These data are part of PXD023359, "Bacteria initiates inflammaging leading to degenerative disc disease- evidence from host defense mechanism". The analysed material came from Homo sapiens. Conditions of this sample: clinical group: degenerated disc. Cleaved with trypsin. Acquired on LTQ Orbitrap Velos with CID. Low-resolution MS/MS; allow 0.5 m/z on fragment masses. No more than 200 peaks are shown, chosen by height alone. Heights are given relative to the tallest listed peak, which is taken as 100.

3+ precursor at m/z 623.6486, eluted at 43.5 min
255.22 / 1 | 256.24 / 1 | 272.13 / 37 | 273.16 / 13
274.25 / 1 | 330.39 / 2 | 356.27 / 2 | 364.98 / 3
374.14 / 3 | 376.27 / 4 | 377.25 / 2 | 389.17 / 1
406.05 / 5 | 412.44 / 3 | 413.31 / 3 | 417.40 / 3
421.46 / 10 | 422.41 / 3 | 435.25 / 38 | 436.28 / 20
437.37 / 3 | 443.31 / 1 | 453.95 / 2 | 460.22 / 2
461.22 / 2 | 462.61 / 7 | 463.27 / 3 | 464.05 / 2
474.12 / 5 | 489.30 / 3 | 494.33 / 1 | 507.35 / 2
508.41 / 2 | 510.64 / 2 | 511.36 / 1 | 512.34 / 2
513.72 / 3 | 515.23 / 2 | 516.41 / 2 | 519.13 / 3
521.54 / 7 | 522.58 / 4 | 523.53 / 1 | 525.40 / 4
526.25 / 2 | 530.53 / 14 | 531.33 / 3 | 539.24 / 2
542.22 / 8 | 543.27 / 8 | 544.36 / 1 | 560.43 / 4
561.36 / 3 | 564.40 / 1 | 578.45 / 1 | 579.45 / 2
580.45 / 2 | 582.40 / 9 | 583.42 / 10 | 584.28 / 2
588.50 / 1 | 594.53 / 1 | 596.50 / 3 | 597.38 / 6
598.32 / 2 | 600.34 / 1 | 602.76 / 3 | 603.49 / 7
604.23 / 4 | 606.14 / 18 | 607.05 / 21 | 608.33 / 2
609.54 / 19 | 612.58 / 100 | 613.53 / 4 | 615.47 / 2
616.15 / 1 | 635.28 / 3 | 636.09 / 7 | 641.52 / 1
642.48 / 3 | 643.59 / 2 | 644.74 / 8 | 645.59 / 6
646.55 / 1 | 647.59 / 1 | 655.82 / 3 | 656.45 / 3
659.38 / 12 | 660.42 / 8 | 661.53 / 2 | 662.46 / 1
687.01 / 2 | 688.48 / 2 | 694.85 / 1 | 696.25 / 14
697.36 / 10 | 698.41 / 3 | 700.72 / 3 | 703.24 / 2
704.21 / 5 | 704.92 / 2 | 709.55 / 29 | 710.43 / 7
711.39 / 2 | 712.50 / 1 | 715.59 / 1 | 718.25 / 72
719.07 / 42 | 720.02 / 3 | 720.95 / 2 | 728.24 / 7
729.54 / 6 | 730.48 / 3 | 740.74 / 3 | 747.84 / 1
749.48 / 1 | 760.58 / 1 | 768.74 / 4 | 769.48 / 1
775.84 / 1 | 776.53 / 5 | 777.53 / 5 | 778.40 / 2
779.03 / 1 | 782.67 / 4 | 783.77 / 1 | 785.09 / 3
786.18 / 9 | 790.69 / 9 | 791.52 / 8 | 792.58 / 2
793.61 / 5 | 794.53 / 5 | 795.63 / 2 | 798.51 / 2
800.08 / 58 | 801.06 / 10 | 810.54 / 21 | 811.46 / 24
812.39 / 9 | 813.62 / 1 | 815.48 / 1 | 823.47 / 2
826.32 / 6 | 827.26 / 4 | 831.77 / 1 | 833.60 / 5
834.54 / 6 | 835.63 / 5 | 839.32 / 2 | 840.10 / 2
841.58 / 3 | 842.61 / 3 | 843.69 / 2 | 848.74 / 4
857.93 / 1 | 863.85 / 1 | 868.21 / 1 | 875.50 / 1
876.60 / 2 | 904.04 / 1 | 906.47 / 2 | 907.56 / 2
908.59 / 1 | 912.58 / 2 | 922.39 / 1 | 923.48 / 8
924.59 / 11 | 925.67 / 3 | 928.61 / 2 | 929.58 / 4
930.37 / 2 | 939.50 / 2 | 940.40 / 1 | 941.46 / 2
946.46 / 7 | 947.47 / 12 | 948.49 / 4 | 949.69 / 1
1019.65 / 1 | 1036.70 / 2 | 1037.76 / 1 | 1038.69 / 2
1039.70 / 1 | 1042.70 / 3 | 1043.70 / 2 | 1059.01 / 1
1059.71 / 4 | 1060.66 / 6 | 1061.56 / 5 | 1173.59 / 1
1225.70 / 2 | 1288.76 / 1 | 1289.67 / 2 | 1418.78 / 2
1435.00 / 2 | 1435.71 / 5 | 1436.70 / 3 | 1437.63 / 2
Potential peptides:
1) (+57.02)-SGTASVVC(+71.04)LLNNFYPR [0.55]
2) anything else [0.45]
Neutral mass: 1867.924 Da
Fragment matches:
ion	m/z
y2	272.13
y3	435.25
y4	582.40
y5	696.25
y6	810.54
y7	923.48
y8	1036.70
y9(2+)	606.14
y14(2+)	834.54
b4	374.14
b7	659.38
b9	946.46
b10	1059.71
b10(2+)	530.53
b12(2+)	644.74
b13(2+)	718.25
b6-18	542.22
b14-18(2+)	790.69
y8 13C	1037.76